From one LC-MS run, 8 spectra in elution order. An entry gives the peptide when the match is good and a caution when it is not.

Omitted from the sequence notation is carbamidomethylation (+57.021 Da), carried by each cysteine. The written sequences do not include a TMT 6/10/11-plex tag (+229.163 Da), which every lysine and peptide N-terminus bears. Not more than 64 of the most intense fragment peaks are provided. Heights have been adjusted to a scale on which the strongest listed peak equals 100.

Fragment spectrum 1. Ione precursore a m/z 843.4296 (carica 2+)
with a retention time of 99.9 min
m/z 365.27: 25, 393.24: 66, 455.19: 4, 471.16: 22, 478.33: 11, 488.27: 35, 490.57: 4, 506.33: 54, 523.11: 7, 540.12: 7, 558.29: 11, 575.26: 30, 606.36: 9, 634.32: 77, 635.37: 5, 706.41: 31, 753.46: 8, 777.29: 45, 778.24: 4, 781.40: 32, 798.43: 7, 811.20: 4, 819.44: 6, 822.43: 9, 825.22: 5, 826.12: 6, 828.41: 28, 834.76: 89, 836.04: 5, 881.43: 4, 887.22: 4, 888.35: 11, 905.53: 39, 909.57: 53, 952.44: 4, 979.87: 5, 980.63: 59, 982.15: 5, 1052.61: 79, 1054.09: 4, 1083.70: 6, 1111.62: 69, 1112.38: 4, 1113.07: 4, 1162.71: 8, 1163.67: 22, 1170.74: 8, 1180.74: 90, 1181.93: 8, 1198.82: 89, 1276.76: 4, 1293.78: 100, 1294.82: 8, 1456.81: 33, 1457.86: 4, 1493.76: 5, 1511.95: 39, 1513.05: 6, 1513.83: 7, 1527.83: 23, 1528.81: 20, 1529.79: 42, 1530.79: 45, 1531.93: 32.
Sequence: YLQFQAMSPSER
ID confidence: very strong
Monoisotopic mass: 1684.8446 Da; From protein: Alpha-1,4 glucan phosphorylase (PAPYR_3115, A0ABQ8UUU0)
Labelled peaks:
m/z 365.27: 25 <a1>, 393.24: 66 <b1>, 455.19: 4 <unassigned>, 471.16: 22 <y4-NH3>, 478.33: 11 <a2>, 488.27: 35 <y4>, 490.57: 4 <unassigned>, 506.33: 54 <b2>, 523.11: 7 <unassigned>, 540.12: 7 <unassigned>, 558.29: 11 <y5-NH3>, 575.26: 30 <y5>, 606.36: 9 <a3>, 634.32: 77 <b3>, 635.37: 5 <b3+i>, 706.41: 31 <y6>, 753.46: 8 <a4>, 777.29: 45 <y7>, 778.24: 4 <y7+i>, 781.40: 32 <b4>, 798.43: 7 <unassigned>, 811.20: 4 <unassigned>, 819.44: 6 <unassigned>, 822.43: 9 <unassigned>, 825.22: 5 <unassigned>, 826.12: 6 <unassigned>, 828.41: 28 <unassigned>, 834.76: 89 <precursor-H2O^2>, 836.04: 5 <unassigned>, 881.43: 4 <a5>, 887.22: 4 <unassigned>, 888.35: 11 <y8-NH3>, 905.53: 39 <y8>, 909.57: 53 <b5>, 952.44: 4 <unassigned>, 979.87: 5 <unassigned>, 980.63: 59 <b6>, 982.15: 5 <unassigned>, 1052.61: 79 <y9>, 1054.09: 4 <unassigned>, 1083.70: 6 <a7>, 1111.62: 69 <b7>, 1112.38: 4 <unassigned>, 1113.07: 4 <unassigned>, 1162.71: 8 <y10-H2O>, 1163.67: 22 <y10-NH3>, 1170.74: 8 <a8>, 1180.74: 90 <y10>, 1181.93: 8 <y10+i>, 1198.82: 89 <b8>, 1276.76: 4 <y11-NH3>, 1293.78: 100 <y11>, 1294.82: 8 <y11+i>, 1456.81: 33 <unassigned>, 1457.86: 4 <unassigned>, 1493.76: 5 <b11-H2O>, 1511.95: 39 <b11>, 1513.05: 6 <b11+i>, 1513.83: 7 <unassigned>, 1527.83: 23 <unassigned>, 1528.81: 20 <unassigned>, 1529.79: 42 <unassigned>, 1530.79: 45 <unassigned>, 1531.93: 32 <unassigned>.

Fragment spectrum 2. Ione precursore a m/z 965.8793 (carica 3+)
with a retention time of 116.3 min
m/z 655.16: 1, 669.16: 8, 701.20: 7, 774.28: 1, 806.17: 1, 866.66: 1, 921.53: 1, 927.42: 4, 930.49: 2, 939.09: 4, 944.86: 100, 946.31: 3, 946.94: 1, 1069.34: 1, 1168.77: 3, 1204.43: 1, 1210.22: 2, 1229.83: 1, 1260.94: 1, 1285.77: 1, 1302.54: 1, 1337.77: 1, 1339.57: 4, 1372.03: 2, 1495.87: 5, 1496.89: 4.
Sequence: M[Oxidation]LAAQGLIKPISVNSSQMIYTR
ID confidence: weak
Labelled peaks:
m/z 655.16: 1 <unassigned>, 669.16: 8 <unassigned>, 701.20: 7 <b9^2>, 774.28: 1 <unassigned>, 806.17: 1 <unassigned>, 866.66: 1 <unassigned>, 921.53: 1 <unassigned>, 927.42: 4 <y14^2>, 930.49: 2 <unassigned>, 939.09: 4 <unassigned>, 944.86: 100 <unassigned>, 946.31: 3 <unassigned>, 946.94: 1 <unassigned>, 1069.34: 1 <unassigned>, 1168.77: 3 <unassigned>, 1204.43: 1 <unassigned>, 1210.22: 2 <unassigned>, 1229.83: 1 <unassigned>, 1260.94: 1 <unassigned>, 1285.77: 1 <y11>, 1302.54: 1 <unassigned>, 1337.77: 1 <unassigned>, 1339.57: 4 <unassigned>, 1372.03: 2 <unassigned>, 1495.87: 5 <y13>, 1496.89: 4 <y13+i>.

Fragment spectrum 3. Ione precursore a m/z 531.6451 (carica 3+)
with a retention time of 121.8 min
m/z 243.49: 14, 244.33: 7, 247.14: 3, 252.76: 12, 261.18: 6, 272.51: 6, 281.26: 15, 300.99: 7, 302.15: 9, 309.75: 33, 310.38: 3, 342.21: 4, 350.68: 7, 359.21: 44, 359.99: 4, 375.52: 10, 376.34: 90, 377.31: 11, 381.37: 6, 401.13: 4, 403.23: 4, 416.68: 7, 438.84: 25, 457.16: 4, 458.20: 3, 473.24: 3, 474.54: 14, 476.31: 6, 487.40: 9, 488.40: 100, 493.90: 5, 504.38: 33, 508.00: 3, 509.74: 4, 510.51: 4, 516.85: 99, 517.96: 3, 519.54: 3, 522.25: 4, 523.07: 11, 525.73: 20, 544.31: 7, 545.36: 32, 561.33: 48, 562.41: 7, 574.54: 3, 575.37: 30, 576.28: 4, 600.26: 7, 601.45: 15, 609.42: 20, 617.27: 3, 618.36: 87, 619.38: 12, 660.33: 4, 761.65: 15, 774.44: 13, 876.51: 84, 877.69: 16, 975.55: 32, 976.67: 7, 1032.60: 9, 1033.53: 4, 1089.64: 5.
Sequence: FVVWDVGGQK
ID confidence: very strong
Monoisotopic mass: 1591.9128 Da; From protein: ADP-ribosylation factor 1 (PAPYR_8108, A0ABQ8UBF6)
Labelled peaks:
m/z 243.49: 14 <unassigned>, 244.33: 7 <unassigned>, 247.14: 3 <unassigned>, 252.76: 12 <y2^2>, 261.18: 6 <unassigned>, 272.51: 6 <unassigned>, 281.26: 15 <y3^2>, 300.99: 7 <unassigned>, 302.15: 9 <unassigned>, 309.75: 33 <y4^2>, 310.38: 3 <unassigned>, 342.21: 4 <unassigned>, 350.68: 7 <unassigned>, 359.21: 44 <y5^2>, 359.99: 4 <unassigned>, 375.52: 10 <unassigned>, 376.34: 90 <y1>, 377.31: 11 <unassigned>, 381.37: 6 <unassigned>, 401.13: 4 <unassigned>, 403.23: 4 <unassigned>, 416.68: 7 <y6^2>, 438.84: 25 <b5^2>, 457.16: 4 <unassigned>, 458.20: 3 <unassigned>, 473.24: 3 <unassigned>, 474.54: 14 <unassigned>, 476.31: 6 <b2>, 487.40: 9 <y2-NH3>, 488.40: 100 <b6^2>, 493.90: 5 <unassigned>, 504.38: 33 <y2>, 508.00: 3 <unassigned>, 509.74: 4 <y7^2>, 510.51: 4 <unassigned>, 516.85: 99 <b7^2>, 517.96: 3 <unassigned>, 519.54: 3 <unassigned>, 522.25: 4 <unassigned>, 523.07: 11 <unassigned>, 525.73: 20 <precursor-H2O^3>, 544.31: 7 <y3-NH3>, 545.36: 32 <b8^2>, 561.33: 48 <y3>, 562.41: 7 <y3+i>, 574.54: 3 <unassigned>, 575.37: 30 <b3>, 576.28: 4 <b3+i>, 600.26: 7 <unassigned>, 601.45: 15 <y4-NH3>, 609.42: 20 <unassigned>, 617.27: 3 <unassigned>, 618.36: 87 <y4>, 619.38: 12 <y4+i>, 660.33: 4 <unassigned>, 761.65: 15 <unassigned>, 774.44: 13 <unassigned>, 876.51: 84 <b5>, 877.69: 16 <b5+i>, 975.55: 32 <b6>, 976.67: 7 <b6+i>, 1032.60: 9 <b7>, 1033.53: 4 <b7+i>, 1089.64: 5 <b8>.

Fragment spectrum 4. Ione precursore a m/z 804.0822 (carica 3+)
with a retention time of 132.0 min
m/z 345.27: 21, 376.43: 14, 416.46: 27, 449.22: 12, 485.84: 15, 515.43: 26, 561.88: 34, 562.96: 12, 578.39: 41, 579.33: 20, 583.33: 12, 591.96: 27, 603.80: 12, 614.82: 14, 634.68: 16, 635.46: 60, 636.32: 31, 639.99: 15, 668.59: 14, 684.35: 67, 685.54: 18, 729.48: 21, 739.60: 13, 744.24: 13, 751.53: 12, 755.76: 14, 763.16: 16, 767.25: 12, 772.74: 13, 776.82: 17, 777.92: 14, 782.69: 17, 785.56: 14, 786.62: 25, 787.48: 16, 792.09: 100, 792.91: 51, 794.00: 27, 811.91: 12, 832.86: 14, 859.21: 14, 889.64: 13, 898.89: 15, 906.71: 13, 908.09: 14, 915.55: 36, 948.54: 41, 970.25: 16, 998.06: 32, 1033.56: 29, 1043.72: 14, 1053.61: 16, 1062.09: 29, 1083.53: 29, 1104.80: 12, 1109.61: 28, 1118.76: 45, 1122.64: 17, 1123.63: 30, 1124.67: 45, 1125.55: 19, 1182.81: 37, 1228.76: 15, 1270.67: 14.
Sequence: MPYGEYLVNAQGEDVVAGIR
ID confidence: very strong
Monoisotopic mass: 2409.2201 Da; From protein: Pyruvate, phosphate dikinase (PPDK, A0SNX6)
Labelled peaks:
m/z 345.27: 21 <y3>, 376.43: 14 <unassigned>, 416.46: 27 <unassigned>, 449.22: 12 <unassigned>, 485.84: 15 <unassigned>, 515.43: 26 <y5>, 561.88: 34 <unassigned>, 562.96: 12 <unassigned>, 578.39: 41 <unassigned>, 579.33: 20 <unassigned>, 583.33: 12 <unassigned>, 591.96: 27 <unassigned>, 603.80: 12 <unassigned>, 614.82: 14 <y12^2>, 634.68: 16 <unassigned>, 635.46: 60 <unassigned>, 636.32: 31 <unassigned>, 639.99: 15 <unassigned>, 668.59: 14 <unassigned>, 684.35: 67 <b10^2>, 685.54: 18 <unassigned>, 729.48: 21 <y7>, 739.60: 13 <b11-H2O^2>, 744.24: 13 <unassigned>, 751.53: 12 <unassigned>, 755.76: 14 <unassigned>, 763.16: 16 <unassigned>, 767.25: 12 <unassigned>, 772.74: 13 <unassigned>, 776.82: 17 <unassigned>, 777.92: 14 <unassigned>, 782.69: 17 <unassigned>, 785.56: 14 <unassigned>, 786.62: 25 <unassigned>, 787.48: 16 <unassigned>, 792.09: 100 <unassigned>, 792.91: 51 <unassigned>, 794.00: 27 <unassigned>, 811.91: 12 <unassigned>, 832.86: 14 <unassigned>, 859.21: 14 <unassigned>, 889.64: 13 <unassigned>, 898.89: 15 <b14^2>, 906.71: 13 <unassigned>, 908.09: 14 <unassigned>, 915.55: 36 <y9>, 948.54: 41 <b15^2>, 970.25: 16 <unassigned>, 998.06: 32 <b16^2>, 1033.56: 29 <b17^2>, 1043.72: 14 <y10>, 1053.61: 16 <unassigned>, 1062.09: 29 <b18^2>, 1083.53: 29 <b7>, 1104.80: 12 <unassigned>, 1109.61: 28 <b19-H2O^2>, 1118.76: 45 <b19^2>, 1122.64: 17 <unassigned>, 1123.63: 30 <unassigned>, 1124.67: 45 <unassigned>, 1125.55: 19 <unassigned>, 1182.81: 37 <unassigned>, 1228.76: 15 <y12>, 1270.67: 14 <unassigned>.

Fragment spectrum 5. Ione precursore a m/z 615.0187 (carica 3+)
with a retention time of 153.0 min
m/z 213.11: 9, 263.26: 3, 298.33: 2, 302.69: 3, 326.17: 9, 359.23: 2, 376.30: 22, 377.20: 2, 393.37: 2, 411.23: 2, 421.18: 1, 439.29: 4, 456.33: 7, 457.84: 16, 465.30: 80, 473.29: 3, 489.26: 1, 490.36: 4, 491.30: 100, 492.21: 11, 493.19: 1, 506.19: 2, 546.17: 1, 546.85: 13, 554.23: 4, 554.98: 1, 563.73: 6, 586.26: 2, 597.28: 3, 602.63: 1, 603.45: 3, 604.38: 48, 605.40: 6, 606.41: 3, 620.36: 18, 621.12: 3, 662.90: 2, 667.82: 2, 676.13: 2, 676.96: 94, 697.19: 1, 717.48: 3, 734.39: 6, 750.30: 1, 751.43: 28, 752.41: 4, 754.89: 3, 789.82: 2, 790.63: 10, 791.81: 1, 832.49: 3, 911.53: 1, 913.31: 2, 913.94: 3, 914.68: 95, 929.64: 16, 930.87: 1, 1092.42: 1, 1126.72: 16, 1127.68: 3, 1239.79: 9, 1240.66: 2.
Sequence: FNIFYPDLIDK
ID confidence: very strong
Monoisotopic mass: 1842.0333 Da; From protein: Splicing factor Cactin (PAPYR_9748, A0ABQ8UEU6)
Labelled peaks:
m/z 213.11: 9 <unassigned>, 263.26: 3 <unassigned>, 298.33: 2 <unassigned>, 302.69: 3 <unassigned>, 326.17: 9 <unassigned>, 359.23: 2 <unassigned>, 376.30: 22 <y1>, 377.20: 2 <unassigned>, 393.37: 2 <unassigned>, 411.23: 2 <unassigned>, 421.18: 1 <unassigned>, 439.29: 4 <unassigned>, 456.33: 7 <y6-H2O^2>, 457.84: 16 <b5^2>, 465.30: 80 <y6^2>, 473.29: 3 <unassigned>, 489.26: 1 <unassigned>, 490.36: 4 <unassigned>, 491.30: 100 <y2 or b2>, 492.21: 11 <unassigned>, 493.19: 1 <unassigned>, 506.19: 2 <unassigned>, 546.17: 1 <unassigned>, 546.85: 13 <y7^2>, 554.23: 4 <unassigned>, 554.98: 1 <unassigned>, 563.73: 6 <b7^2>, 586.26: 2 <unassigned>, 597.28: 3 <unassigned>, 602.63: 1 <unassigned>, 603.45: 3 <unassigned>, 604.38: 48 <y3 or b3>, 605.40: 6 <unassigned>, 606.41: 3 <unassigned>, 620.36: 18 <y8^2 or b8^2>, 621.12: 3 <unassigned>, 662.90: 2 <unassigned>, 667.82: 2 <unassigned>, 676.13: 2 <unassigned>, 676.96: 94 <y9^2 or b9^2>, 697.19: 1 <unassigned>, 717.48: 3 <y4>, 734.39: 6 <unassigned>, 750.30: 1 <unassigned>, 751.43: 28 <b4>, 752.41: 4 <b4+i>, 754.89: 3 <unassigned>, 789.82: 2 <unassigned>, 790.63: 10 <unassigned>, 791.81: 1 <unassigned>, 832.49: 3 <y5>, 911.53: 1 <unassigned>, 913.31: 2 <unassigned>, 913.94: 3 <unassigned>, 914.68: 95 <b5>, 929.64: 16 <y6>, 930.87: 1 <unassigned>, 1092.42: 1 <unassigned>, 1126.72: 16 <b7>, 1127.68: 3 <b7+i>, 1239.79: 9 <y8 or b8>, 1240.66: 2 <unassigned>.

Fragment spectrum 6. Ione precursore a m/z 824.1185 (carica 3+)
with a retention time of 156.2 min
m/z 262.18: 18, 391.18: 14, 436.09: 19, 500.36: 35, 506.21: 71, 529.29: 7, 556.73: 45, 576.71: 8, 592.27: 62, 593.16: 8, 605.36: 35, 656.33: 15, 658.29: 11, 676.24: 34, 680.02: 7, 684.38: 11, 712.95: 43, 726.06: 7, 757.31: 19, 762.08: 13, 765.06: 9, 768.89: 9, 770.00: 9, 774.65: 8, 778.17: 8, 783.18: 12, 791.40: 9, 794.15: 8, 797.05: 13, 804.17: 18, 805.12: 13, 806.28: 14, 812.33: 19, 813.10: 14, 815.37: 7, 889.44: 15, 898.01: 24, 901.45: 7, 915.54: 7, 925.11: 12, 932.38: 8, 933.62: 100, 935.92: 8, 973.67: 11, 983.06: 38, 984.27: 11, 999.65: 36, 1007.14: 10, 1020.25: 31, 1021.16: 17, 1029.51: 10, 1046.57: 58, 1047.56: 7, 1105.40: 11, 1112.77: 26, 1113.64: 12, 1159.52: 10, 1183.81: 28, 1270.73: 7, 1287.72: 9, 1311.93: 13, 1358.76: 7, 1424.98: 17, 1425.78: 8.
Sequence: SLVEVLELAQLNQQAVDESR
ID confidence: very strong
Monoisotopic mass: 2469.3278 Da; From protein: E3 ubiquitin-protein ligase HERC2 (PAPYR_6903, A0ABQ8UH86)
Labelled peaks:
m/z 262.18: 18 <y2>, 391.18: 14 <y3>, 436.09: 19 <unassigned>, 500.36: 35 <b7^2>, 506.21: 71 <y4>, 529.29: 7 <b3>, 556.73: 45 <unassigned>, 576.71: 8 <unassigned>, 592.27: 62 <unassigned>, 593.16: 8 <unassigned>, 605.36: 35 <y5>, 656.33: 15 <b10^2>, 658.29: 11 <y6-H2O or b4>, 676.24: 34 <y6>, 680.02: 7 <y12^2>, 684.38: 11 <unassigned>, 712.95: 43 <b11^2>, 726.06: 7 <unassigned>, 757.31: 19 <unassigned>, 762.08: 13 <unassigned>, 765.06: 9 <unassigned>, 768.89: 9 <unassigned>, 770.00: 9 <b12^2>, 774.65: 8 <unassigned>, 778.17: 8 <unassigned>, 783.18: 12 <unassigned>, 791.40: 9 <unassigned>, 794.15: 8 <unassigned>, 797.05: 13 <unassigned>, 804.17: 18 <unassigned>, 805.12: 13 <unassigned>, 806.28: 14 <unassigned>, 812.33: 19 <unassigned>, 813.10: 14 <unassigned>, 815.37: 7 <unassigned>, 889.44: 15 <unassigned>, 898.01: 24 <b14^2 or y16-H2O^2>, 901.45: 7 <unassigned>, 915.54: 7 <y8-NH3>, 925.11: 12 <unassigned>, 932.38: 8 <y8>, 933.62: 100 <b15^2>, 935.92: 8 <unassigned>, 973.67: 11 <unassigned>, 983.06: 38 <b16^2>, 984.27: 11 <unassigned>, 999.65: 36 <b7>, 1007.14: 10 <unassigned>, 1020.25: 31 <unassigned>, 1021.16: 17 <unassigned>, 1029.51: 10 <y9-NH3>, 1046.57: 58 <y9>, 1047.56: 7 <y9+i>, 1105.40: 11 <b18^2>, 1112.77: 26 <b8>, 1113.64: 12 <b8+i>, 1159.52: 10 <y10>, 1183.81: 28 <b9>, 1270.73: 7 <y11-NH3>, 1287.72: 9 <y11>, 1311.93: 13 <b10>, 1358.76: 7 <y12>, 1424.98: 17 <b11>, 1425.78: 8 <b11+i>.

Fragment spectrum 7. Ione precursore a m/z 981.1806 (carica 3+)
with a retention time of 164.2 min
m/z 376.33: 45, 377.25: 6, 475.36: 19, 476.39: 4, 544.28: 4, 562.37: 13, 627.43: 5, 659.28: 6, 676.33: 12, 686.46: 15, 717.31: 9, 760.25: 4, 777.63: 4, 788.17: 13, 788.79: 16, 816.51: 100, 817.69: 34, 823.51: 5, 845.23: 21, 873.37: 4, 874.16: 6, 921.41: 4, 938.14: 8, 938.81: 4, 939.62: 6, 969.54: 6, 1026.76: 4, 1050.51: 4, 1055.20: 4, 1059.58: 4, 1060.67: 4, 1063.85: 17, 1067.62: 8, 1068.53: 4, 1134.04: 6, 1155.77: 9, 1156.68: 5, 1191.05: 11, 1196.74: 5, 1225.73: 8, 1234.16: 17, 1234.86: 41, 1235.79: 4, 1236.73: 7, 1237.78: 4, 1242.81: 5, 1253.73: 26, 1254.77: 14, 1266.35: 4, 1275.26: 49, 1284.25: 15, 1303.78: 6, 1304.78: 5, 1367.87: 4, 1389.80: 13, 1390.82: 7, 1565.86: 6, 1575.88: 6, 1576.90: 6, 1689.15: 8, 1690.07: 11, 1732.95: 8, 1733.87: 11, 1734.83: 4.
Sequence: ISESAVPLESFWLGEEDFNSVK
ID confidence: very strong
Monoisotopic mass: 2940.5163 Da; From protein: Uncharacterized protein (PAPYR_8241, A0ABQ8UB27)
Labelled peaks:
m/z 376.33: 45 <y1>, 377.25: 6 <y1+i>, 475.36: 19 <y2>, 476.39: 4 <y2+i>, 544.28: 4 <unassigned>, 562.37: 13 <y3>, 627.43: 5 <y9^2>, 659.28: 6 <unassigned>, 676.33: 12 <y4>, 686.46: 15 <b11-H2O^2>, 717.31: 9 <b5>, 760.25: 4 <unassigned>, 777.63: 4 <unassigned>, 788.17: 13 <unassigned>, 788.79: 16 <b12^2>, 816.51: 100 <b6>, 817.69: 34 <b6+i>, 823.51: 5 <y5>, 845.23: 21 <b13^2>, 873.37: 4 <unassigned>, 874.16: 6 <unassigned>, 921.41: 4 <unassigned>, 938.14: 8 <b15^2>, 938.81: 4 <unassigned>, 939.62: 6 <unassigned>, 969.54: 6 <unassigned>, 1026.76: 4 <b8>, 1050.51: 4 <unassigned>, 1055.20: 4 <unassigned>, 1059.58: 4 <unassigned>, 1060.67: 4 <unassigned>, 1063.85: 17 <y16^2>, 1067.62: 8 <y7>, 1068.53: 4 <y7+i>, 1134.04: 6 <unassigned>, 1155.77: 9 <b9>, 1156.68: 5 <b9+i>, 1191.05: 11 <b19^2>, 1196.74: 5 <y8>, 1225.73: 8 <unassigned>, 1234.16: 17 <b20^2>, 1234.86: 41 <unassigned>, 1235.79: 4 <unassigned>, 1236.73: 7 <y9-NH3>, 1237.78: 4 <y9-NH3+i>, 1242.81: 5 <b10>, 1253.73: 26 <y9>, 1254.77: 14 <y9+i>, 1266.35: 4 <unassigned>, 1275.26: 49 <unassigned>, 1284.25: 15 <unassigned>, 1303.78: 6 <unassigned>, 1304.78: 5 <unassigned>, 1367.87: 4 <unassigned>, 1389.80: 13 <b11>, 1390.82: 7 <b11+i>, 1565.86: 6 <unassigned>, 1575.88: 6 <b12>, 1576.90: 6 <b12+i>, 1689.15: 8 <b13>, 1690.07: 11 <b13+i>, 1732.95: 8 <unassigned>, 1733.87: 11 <unassigned>, 1734.83: 4 <unassigned>.

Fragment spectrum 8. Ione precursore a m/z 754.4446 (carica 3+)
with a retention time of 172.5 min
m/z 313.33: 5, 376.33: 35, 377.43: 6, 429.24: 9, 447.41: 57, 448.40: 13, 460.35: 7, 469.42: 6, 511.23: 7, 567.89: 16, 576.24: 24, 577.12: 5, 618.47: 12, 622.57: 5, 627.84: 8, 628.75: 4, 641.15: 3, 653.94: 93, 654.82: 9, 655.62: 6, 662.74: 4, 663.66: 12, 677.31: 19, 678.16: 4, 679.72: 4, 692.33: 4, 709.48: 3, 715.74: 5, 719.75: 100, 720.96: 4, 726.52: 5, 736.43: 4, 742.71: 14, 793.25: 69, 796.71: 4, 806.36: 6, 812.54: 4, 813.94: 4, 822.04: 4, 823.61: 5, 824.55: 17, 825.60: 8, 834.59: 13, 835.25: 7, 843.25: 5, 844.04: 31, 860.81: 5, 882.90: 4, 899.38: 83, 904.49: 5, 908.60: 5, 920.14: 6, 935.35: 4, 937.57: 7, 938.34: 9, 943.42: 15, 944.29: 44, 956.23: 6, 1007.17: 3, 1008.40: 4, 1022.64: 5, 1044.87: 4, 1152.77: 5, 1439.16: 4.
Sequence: GLPLADAATLTAIFTEAK
ID confidence: very strong
Monoisotopic mass: 2260.3084 Da; From protein: Carbohydrate kinase (PAPYR_8471, A0ABQ8UG24)
Labelled peaks:
m/z 313.33: 5 <unassigned>, 376.33: 35 <y1>, 377.43: 6 <y1+i>, 429.24: 9 <y2-H2O>, 447.41: 57 <y2>, 448.40: 13 <y2+i>, 460.35: 7 <unassigned>, 469.42: 6 <unassigned>, 511.23: 7 <unassigned>, 567.89: 16 <b10-H2O^2>, 576.24: 24 <y3>, 577.12: 5 <y3+i>, 618.47: 12 <b11-H2O^2>, 622.57: 5 <unassigned>, 627.84: 8 <b11^2>, 628.75: 4 <unassigned>, 641.15: 3 <unassigned>, 653.94: 93 <unassigned>, 654.82: 9 <unassigned>, 655.62: 6 <unassigned>, 662.74: 4 <unassigned>, 663.66: 12 <unassigned>, 677.31: 19 <y4>, 678.16: 4 <y4+i>, 679.72: 4 <unassigned>, 692.33: 4 <unassigned>, 709.48: 3 <unassigned>, 715.74: 5 <unassigned>, 719.75: 100 <b13^2>, 720.96: 4 <unassigned>, 726.52: 5 <unassigned>, 736.43: 4 <unassigned>, 742.71: 14 <unassigned>, 793.25: 69 <b14^2>, 796.71: 4 <unassigned>, 806.36: 6 <unassigned>, 812.54: 4 <unassigned>, 813.94: 4 <unassigned>, 822.04: 4 <unassigned>, 823.61: 5 <unassigned>, 824.55: 17 <y5>, 825.60: 8 <y5+i>, 834.59: 13 <b15-H2O^2>, 835.25: 7 <unassigned>, 843.25: 5 <unassigned>, 844.04: 31 <unassigned>, 860.81: 5 <unassigned>, 882.90: 4 <unassigned>, 899.38: 83 <b16-H2O^2>, 904.49: 5 <unassigned>, 908.60: 5 <unassigned>, 920.14: 6 <unassigned>, 935.35: 4 <unassigned>, 937.57: 7 <y6>, 938.34: 9 <b8>, 943.42: 15 <b17^2>, 944.29: 44 <unassigned>, 956.23: 6 <unassigned>, 1007.17: 3 <unassigned>, 1008.40: 4 <unassigned>, 1022.64: 5 <unassigned>, 1044.87: 4 <unassigned>, 1152.77: 5 <b10>, 1439.16: 4 <unassigned>.

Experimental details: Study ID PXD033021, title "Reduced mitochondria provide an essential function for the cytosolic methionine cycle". Species sampled: Paratrimastix pyriformis. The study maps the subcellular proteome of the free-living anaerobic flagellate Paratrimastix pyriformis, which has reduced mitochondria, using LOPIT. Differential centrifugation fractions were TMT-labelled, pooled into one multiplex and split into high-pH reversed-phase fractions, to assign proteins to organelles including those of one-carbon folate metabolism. Experimental condition: material: cells; tmt channels: differential centrifugation subcellular fractions (LOPIT). Protease for the digest: trypsin. Measured on Orbitrap Fusion (CID). Fragments were measured at unit resolution, so match them within 0.5 m/z.